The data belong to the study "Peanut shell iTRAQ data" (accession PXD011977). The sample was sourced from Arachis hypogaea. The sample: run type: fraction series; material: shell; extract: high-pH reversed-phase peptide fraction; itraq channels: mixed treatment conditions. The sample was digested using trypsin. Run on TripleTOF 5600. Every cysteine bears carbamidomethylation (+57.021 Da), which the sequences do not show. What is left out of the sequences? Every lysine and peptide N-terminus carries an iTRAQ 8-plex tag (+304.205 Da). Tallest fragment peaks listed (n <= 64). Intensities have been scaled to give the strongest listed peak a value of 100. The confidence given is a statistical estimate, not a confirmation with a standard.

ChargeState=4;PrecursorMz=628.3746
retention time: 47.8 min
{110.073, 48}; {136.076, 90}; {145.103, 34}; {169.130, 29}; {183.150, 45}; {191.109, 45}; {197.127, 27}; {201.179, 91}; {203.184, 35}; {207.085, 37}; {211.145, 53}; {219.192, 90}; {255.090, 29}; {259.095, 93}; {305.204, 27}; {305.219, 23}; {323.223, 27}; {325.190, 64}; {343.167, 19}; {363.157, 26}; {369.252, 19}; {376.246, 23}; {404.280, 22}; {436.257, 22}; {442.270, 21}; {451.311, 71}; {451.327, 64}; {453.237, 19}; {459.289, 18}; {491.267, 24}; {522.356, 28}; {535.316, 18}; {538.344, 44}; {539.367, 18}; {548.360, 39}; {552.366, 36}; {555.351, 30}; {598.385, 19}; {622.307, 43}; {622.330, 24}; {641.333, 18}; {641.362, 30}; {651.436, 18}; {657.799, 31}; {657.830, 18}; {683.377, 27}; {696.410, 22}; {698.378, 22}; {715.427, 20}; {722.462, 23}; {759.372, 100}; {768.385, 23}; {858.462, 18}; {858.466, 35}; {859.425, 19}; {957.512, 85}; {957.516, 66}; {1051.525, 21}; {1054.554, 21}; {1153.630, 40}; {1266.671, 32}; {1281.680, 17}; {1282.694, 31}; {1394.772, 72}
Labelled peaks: y1 +K 451.311, y2 +S 538.344, y3 +L 651.436, y4 +A 722.462, b2 +GE 491.267, b3 +M 622.307, b4 +H 759.372, b6 +VV 957.512, b7 +P 1054.554, b8 +V 1153.630, b9 +Q 1281.680, b9^2 641.362, b10 +L 1394.772, internal PVQLP 535.316, imm. H 110.073
Interpretation: GEMHVVPVQLPLIAALSK
Probability correct: 99%
Modified residues: only the fixed ones
Molecular formula: C101[13C]14H196N28[15N]2O29S
Intensity explained: 28%
Bonds covered: 12 of 17
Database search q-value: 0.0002
Residues the ladder does not order: G1-E2, P11-A14